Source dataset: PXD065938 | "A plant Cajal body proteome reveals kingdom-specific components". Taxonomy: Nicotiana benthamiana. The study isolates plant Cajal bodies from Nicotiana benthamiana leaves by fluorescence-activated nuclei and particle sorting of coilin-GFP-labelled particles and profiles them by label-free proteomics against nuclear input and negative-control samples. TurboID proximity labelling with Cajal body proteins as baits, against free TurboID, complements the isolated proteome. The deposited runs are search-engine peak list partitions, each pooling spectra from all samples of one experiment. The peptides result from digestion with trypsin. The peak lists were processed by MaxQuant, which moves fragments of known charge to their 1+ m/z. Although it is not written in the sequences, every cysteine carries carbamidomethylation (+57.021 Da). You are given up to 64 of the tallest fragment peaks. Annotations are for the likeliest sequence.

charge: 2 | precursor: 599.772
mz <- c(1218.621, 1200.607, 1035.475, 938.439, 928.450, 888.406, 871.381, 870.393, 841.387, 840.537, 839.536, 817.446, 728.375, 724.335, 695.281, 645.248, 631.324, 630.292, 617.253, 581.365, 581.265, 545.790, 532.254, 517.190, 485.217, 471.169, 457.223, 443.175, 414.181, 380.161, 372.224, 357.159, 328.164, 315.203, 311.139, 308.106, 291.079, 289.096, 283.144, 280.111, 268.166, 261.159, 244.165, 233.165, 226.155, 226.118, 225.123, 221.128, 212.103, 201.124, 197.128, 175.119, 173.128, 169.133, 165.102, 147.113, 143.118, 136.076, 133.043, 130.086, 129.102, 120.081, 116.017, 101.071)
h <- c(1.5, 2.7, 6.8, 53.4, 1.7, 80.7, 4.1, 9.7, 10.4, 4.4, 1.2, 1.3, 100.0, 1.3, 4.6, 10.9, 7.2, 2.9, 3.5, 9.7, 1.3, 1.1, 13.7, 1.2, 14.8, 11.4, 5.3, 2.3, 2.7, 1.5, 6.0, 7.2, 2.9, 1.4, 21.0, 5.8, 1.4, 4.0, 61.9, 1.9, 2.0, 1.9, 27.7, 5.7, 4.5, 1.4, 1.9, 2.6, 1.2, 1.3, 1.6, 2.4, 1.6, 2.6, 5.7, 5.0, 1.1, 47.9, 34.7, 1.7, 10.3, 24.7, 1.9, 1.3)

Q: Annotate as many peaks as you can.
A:
- 147.113: y1+ +K
- 244.165: y2+ +P
- 315.203: y3+ +A
- 372.224: y4+ +G
- 532.254: y5+ +C
- 631.324: y6+ +V
- 728.375: y7+ +P
- 888.406: y8+ +C
- 1035.475: y9+ +F
- 311.139: b2+ +YF
- 471.169: b3+ +C
- 129.102: y1-H2O+
- 130.086: y1-NH3+
- 226.155: y2-H2O+
- 871.381: y8-NH3+
- 283.144: a2+
- 443.175: a3+
- 169.133: internal-PV-CO
- 197.128: internal-PV
- 226.118: internal-GAP
- 280.111: internal-FC-CO
- 289.096: internal-CGA
- 308.106: internal-FC
- 357.159: internal-CPV
- 414.181: internal-PVCG
- 485.217: internal-PVCGA
- 517.190: internal-CPVC
- 120.081: imm F
- 133.043: imm C(cam)
- 136.076: imm Y

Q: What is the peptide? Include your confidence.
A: YFCPVCGAPK - 99%

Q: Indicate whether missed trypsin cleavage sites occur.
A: None present.